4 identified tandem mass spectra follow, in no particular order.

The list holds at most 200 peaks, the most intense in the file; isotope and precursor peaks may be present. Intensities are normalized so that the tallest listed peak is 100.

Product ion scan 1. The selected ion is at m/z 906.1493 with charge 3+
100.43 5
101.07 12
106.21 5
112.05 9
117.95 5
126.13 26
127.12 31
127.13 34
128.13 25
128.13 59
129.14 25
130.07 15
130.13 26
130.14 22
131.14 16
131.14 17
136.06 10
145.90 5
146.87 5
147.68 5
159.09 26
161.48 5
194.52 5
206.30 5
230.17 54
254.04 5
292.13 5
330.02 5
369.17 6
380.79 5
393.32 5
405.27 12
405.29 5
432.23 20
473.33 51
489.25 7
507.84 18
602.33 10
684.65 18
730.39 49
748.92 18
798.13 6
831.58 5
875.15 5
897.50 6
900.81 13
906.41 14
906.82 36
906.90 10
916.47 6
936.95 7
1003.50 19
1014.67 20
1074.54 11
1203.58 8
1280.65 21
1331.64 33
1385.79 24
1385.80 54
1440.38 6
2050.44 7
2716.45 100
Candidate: (+229.16)-SDGLQWSAEQPC(+57.02)NPSK(+229.16)PK(+229.16)
Estimated confidence: 0.99
Interpreted peaks: immonium Q = 101.07, reporter = 126.13, reporter = 127.12, reporter = 127.13, reporter = 128.13, reporter = 128.13, reporter = 129.14, reporter = 130.13, reporter = 130.14, reporter = 131.14, reporter = 131.14, immonium W = 159.09, intact tag = 230.17, b2 = 432.23, y2 = 473.33, b3 = 489.25, y5²⁺ = 507.84, b4 = 602.33, b5 = 730.39, y9-NH3²⁺ = 748.92, b6 = 916.47, b7 = 1003.50, y5 = 1014.67, b8 = 1074.54, b9 = 1203.58, b10 = 1331.64, y8 = 1385.80, p = 2716.45

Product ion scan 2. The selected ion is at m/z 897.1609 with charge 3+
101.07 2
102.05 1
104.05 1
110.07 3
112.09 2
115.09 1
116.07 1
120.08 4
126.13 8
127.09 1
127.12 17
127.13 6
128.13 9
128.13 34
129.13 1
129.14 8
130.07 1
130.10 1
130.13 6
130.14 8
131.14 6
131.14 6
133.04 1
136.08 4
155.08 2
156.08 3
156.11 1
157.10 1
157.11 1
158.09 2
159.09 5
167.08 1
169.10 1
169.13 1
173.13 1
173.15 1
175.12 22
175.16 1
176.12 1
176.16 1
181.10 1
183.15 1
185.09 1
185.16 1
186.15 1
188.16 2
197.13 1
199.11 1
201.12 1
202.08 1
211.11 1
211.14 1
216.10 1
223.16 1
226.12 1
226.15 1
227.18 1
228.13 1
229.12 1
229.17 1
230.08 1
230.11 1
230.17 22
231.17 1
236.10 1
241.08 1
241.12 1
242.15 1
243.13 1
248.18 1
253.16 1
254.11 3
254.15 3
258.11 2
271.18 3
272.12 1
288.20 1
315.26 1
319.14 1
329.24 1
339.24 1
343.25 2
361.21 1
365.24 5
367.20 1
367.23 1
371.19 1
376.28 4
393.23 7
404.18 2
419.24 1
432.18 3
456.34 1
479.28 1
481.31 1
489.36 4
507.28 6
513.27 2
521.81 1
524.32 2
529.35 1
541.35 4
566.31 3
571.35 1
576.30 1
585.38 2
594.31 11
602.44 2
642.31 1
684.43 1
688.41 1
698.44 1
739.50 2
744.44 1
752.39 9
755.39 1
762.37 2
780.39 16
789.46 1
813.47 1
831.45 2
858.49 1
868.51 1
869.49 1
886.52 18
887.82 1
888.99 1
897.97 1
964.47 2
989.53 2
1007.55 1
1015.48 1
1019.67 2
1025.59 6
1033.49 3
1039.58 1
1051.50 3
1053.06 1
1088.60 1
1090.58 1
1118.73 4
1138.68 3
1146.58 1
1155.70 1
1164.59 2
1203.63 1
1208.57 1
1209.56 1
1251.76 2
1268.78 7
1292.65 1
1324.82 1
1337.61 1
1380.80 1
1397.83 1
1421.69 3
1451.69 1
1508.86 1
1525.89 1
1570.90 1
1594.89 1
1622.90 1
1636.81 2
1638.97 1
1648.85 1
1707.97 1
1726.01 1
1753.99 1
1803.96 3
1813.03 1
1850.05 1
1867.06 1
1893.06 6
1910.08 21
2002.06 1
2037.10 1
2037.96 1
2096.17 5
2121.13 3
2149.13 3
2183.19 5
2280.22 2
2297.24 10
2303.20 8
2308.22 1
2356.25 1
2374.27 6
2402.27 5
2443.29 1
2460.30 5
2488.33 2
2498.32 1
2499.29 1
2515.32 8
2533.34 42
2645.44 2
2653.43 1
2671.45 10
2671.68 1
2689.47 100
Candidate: (+229.16)-YNSWPSSLQELLRPTFPGVIR
Estimated confidence: 0.99
Interpreted peaks: immonium Q = 101.07, immonium E = 102.05, immonium R-NH3 = 112.09, immonium F = 120.08, reporter = 126.13, int. PG-CO = 127.09, reporter = 127.12, reporter = 127.13, reporter = 128.13, reporter = 128.13, reporter = 129.13, reporter = 129.14, reporter = 130.13, reporter = 130.14, reporter = 131.14, reporter = 131.14, immonium Y = 136.08, int. PG = 155.08, int. GV = 157.10, y1-H2O = 157.11, y1-NH3 = 158.09, immonium W = 159.09, int. PS-H2O = 167.08, int. SL-CO = 173.13, y1 = 175.12, y1 iso1 = 176.12, int. PT-H2O = 181.10, int. PS = 185.09, int. PT = 199.11, int. SL = 201.12, int. NS = 202.08, int. LL = 227.18, int. QE-CO = 230.11, intact tag = 230.17, intact tag iso1 = 231.17, int. LQ = 242.15, int. EL = 243.13, int. PSS-H2O = 254.11, int. PGV = 254.15, int. QE = 258.11, y5²⁺ = 271.18, int. PSS = 272.12, y2 = 288.20, a1 = 365.24, int. PGVI = 367.23, int. LQE = 371.19, b1 = 393.23, a2 = 479.28, b2 = 507.28, int. PSSLQ = 513.27, y9²⁺ = 521.81, y5-NH3 = 524.32, y5 = 541.35, a3 = 566.31, b3-H2O = 576.30, b3 = 594.31, int. PSSLQE = 642.31, y6 = 688.41, a4 = 752.39, b4-H2O = 762.37, b4 = 780.39, y7 = 789.46, y8-H2O = 868.51, y8-NH3 = 869.49, y8 = 886.52, b6 = 964.47, y9-NH3 = 1025.59, b7-H2O = 1033.49, y18-H2O²⁺ = 1039.58, b7 = 1051.50, y10-NH3 = 1138.68, b8-H2O = 1146.58, y10 = 1155.70, b8 = 1164.59, y11-NH3 = 1251.76, y11 = 1268.78, b9 = 1292.65, y12-NH3 = 1380.80, y12 = 1397.83, b10 = 1421.69, y13-NH3 = 1508.86, y13 = 1525.89, y14 = 1638.97, y15 = 1726.01, b13 = 1803.96, y16 = 1813.03, y17-NH3 = 1893.06, y17 = 1910.08, b15 = 2002.06, y18 = 2096.17, a16 = 2121.13, b16 = 2149.13, y19 = 2183.19, y20-NH3 = 2280.22, y20 = 2297.24, b18 = 2303.20, a19 = 2374.27, b19 = 2402.27, b20-NH3 = 2498.32, p = 2689.47

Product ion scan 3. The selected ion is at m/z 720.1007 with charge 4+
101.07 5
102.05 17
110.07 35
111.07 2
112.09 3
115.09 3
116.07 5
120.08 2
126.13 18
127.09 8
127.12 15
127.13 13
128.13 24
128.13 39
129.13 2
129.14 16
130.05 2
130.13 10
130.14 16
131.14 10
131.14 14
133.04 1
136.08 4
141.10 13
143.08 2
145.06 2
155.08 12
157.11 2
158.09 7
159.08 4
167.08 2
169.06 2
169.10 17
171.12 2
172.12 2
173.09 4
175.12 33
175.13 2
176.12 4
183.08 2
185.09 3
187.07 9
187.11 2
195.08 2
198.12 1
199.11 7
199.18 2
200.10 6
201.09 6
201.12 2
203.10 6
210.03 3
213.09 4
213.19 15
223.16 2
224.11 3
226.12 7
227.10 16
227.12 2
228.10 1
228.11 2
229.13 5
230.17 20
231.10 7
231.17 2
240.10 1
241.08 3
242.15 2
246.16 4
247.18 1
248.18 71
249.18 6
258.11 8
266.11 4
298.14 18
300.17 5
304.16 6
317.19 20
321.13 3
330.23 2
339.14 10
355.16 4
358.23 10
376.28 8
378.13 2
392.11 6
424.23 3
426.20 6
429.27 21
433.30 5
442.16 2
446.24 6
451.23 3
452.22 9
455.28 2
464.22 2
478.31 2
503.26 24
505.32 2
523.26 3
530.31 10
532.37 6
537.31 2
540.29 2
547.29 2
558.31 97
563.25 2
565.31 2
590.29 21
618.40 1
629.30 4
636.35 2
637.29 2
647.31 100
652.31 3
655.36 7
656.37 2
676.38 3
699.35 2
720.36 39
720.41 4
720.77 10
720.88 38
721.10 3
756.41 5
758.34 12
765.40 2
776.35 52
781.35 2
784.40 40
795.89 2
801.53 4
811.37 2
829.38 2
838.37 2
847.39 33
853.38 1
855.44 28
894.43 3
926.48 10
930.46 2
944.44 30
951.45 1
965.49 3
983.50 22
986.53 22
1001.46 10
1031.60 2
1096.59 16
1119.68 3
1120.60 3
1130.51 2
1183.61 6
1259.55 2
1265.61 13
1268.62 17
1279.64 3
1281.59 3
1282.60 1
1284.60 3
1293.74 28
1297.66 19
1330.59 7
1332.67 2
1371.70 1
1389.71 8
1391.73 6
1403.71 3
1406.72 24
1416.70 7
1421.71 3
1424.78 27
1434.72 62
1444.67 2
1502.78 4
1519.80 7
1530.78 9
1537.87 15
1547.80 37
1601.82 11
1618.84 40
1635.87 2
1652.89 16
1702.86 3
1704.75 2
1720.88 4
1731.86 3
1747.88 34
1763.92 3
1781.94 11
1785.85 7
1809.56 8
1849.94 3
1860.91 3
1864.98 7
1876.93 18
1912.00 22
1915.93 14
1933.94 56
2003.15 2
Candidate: (+229.16)-GAAEPEAQLSNHLAEEGPAEGSGEAAR
Estimated confidence: 0.99
Interpreted peaks: immonium Q = 101.07, immonium E = 102.05, immonium H = 110.07, immonium H iso1 = 111.07, immonium R-NH3 = 112.09, int. AA-CO = 115.09, reporter = 126.13, int. GP-CO = 127.09, reporter = 127.12, reporter = 127.13, reporter = 128.13, reporter = 128.13, reporter = 129.13, reporter = 129.14, reporter = 130.13, reporter = 130.14, reporter = 131.14, reporter = 131.14, int. PA-CO = 141.10, int. AA = 143.08, int. GS = 145.06, int. GP = 155.08, y1-H2O = 157.11, y1-NH3 = 158.09, int. EG-CO = 159.08, int. EG-H2O = 169.06, int. PA = 169.10, int. AE-CO = 173.09, y1 = 175.12, y1 iso1 = 176.12, int. AE-H2O = 183.08, int. EG = 187.07, int. EP-CO = 199.11, int. AQ = 200.10, int. AE = 201.09, int. LS = 201.12, int. GPA = 226.12, int. EP = 227.10, int. GPA iso1 = 227.12, int. EP iso1 = 228.11, y2-NH3 = 229.13, intact tag = 230.17, intact tag iso1 = 231.17, int. AEG-H2O = 240.10, int. QL = 242.15, y2 = 246.16, int. AEG = 258.11, int. AEP = 298.14, y3-NH3 = 300.17, y3 = 317.19, int. SNH-H2O = 321.13, a2 = 330.23, int. SNH = 339.14, int. EGPA = 355.16, b2 = 358.23, int. PEAQ = 426.20, b3 = 429.27, y4 = 446.24, int. HLAE = 451.23, int. LSNH = 452.22, y5 = 503.26, a4 = 530.31, b4-H2O = 540.29, b4 = 558.31, y6 = 590.29, y7-H2O = 629.30, y7 = 647.31, b5 = 655.36, b5 iso1 = 656.37, a6 = 756.41, y8-H2O = 758.34, b13-H2O²⁺ = 765.40, y8 = 776.35, b6 = 784.40, y9-H2O = 829.38, y9 = 847.39, b7 = 855.44, b16-NH3²⁺ = 930.46, y10 = 944.44, b8-H2O = 965.49, b8 = 983.50, y11 = 1001.46, b9 = 1096.59, y12 = 1130.51, b10 = 1183.61, y13 = 1259.55, b11-H2O = 1279.64, b11 = 1297.66, y14 = 1330.59, a12 = 1406.72, b12-H2O = 1416.70, b12 = 1434.72, a13 = 1519.80, b13-NH3 = 1530.78, b13 = 1547.80, b14-NH3 = 1601.82, b14 = 1618.84, b15 = 1747.88, b16 = 1876.93, b17-H2O = 1915.93, b17 = 1933.94

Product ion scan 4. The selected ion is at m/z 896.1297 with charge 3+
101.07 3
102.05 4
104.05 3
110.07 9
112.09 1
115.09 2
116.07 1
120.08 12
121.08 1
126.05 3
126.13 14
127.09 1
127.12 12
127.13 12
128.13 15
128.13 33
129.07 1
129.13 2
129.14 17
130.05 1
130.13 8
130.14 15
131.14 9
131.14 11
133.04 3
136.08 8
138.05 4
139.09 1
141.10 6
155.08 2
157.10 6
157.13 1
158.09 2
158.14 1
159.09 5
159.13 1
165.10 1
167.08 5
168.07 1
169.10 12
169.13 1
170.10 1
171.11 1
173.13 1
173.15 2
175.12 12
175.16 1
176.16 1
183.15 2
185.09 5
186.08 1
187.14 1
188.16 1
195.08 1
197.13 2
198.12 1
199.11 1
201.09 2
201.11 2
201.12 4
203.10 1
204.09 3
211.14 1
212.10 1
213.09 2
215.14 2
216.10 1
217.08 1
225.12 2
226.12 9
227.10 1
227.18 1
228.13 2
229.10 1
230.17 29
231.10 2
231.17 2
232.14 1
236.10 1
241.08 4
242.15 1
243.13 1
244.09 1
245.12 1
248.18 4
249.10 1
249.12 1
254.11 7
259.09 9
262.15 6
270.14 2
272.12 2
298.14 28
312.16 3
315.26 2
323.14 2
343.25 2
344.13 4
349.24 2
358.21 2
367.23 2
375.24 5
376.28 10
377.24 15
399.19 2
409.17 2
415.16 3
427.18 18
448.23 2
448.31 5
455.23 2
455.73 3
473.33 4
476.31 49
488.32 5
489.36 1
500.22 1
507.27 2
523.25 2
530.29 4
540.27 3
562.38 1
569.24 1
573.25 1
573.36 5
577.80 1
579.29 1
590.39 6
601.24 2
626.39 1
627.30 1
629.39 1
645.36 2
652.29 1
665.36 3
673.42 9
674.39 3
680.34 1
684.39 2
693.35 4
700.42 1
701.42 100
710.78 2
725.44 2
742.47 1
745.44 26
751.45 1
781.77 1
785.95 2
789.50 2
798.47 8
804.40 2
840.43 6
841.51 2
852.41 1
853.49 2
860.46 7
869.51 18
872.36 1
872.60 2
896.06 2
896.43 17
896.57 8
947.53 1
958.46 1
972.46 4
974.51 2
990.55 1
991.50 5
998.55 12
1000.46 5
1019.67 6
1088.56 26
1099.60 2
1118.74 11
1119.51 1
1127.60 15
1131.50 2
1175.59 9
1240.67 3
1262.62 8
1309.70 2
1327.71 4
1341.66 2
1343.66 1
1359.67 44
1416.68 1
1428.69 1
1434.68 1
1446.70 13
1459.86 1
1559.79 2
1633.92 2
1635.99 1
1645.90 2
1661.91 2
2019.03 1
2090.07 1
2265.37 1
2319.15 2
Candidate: (+229.16)-FVPQPAEELSPSSPMDAWILSR
Estimated confidence: 0.99
Interpreted peaks: immonium Q = 101.07, immonium E = 102.05, immonium M = 104.05, immonium R-NH3 = 112.09, immonium F = 120.08, immonium F iso1 = 121.08, reporter = 126.13, reporter = 127.12, reporter = 127.13, reporter = 128.13, reporter = 128.13, reporter = 129.13, reporter = 129.14, reporter = 130.13, reporter = 130.14, reporter = 131.14, reporter = 131.14, int. PA-CO = 141.10, int. SP-CO = 157.10, y1-NH3 = 158.09, immonium W = 159.09, int. SP-H2O = 167.08, int. PA = 169.10, int. VP-CO = 169.13, int. PA iso1 = 170.10, int. LS-CO = 173.13, y1 = 175.12, int. SP = 185.09, int. VP = 197.13, int. PQ-CO = 198.12, int. AE = 201.09, int. PM-CO = 201.11, int. LS = 201.12, int. EL-CO = 215.14, int. EL-H2O = 225.12, int. PQ = 226.12, int. IL = 227.18, int. PM = 229.10, intact tag = 230.17, int. EE-CO = 231.10, intact tag iso1 = 231.17, int. EE-H2O = 241.08, int. EL = 243.13, y2-NH3 = 245.12, int. SPS-H2O = 254.11, int. EE = 259.09, y2 = 262.15, int. SPS = 272.12, int. PAE = 298.14, int. PMD = 344.13, a1 = 349.24, y3-NH3 = 358.21, y3 = 375.24, b1 = 377.24, int. PMDA = 415.16, int. PAEE = 427.18, a2 = 448.31, b2 = 476.31, y4 = 488.32, int. PSSPM = 500.22, int. PQPAE = 523.25, int. PAEEL = 540.27, b3 = 573.36, y10-H2O²⁺ = 579.29, int. PMDAW = 601.24, int. PAEELS = 627.30, int. PQPAEE = 652.29, a4 = 673.42, y5 = 674.39, y12²⁺ = 680.34, b4-NH3 = 684.39, b4 = 701.42, y6 = 745.44, b5 = 798.47, a6 = 841.51, y7 = 860.46, b6 = 869.51, y8 = 991.50, b7 = 998.55, y9 = 1088.56, a8 = 1099.60, b8 = 1127.60, y10 = 1175.59, b9 = 1240.67, y11 = 1262.62, b10-H2O = 1309.70, b10 = 1327.71, y12-H2O = 1341.66, y12 = 1359.67, y13-H2O = 1428.69, y13 = 1446.70, y14 = 1559.79

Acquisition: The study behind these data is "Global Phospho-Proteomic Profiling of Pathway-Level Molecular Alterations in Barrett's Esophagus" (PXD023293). The origin of the sample is Homo sapiens. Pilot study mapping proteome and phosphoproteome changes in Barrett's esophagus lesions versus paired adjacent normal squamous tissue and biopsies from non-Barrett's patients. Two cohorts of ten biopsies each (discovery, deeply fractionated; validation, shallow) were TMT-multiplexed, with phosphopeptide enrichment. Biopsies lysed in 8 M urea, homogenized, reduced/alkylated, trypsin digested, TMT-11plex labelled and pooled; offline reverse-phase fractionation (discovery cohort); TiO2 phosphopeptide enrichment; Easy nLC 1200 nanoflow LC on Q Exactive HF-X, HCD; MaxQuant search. Proteins were cut into peptides with trypsin. Spectra were acquired on Q Exactive HF-X. Charge deconvolution was applied to those fragments whose charge was readable.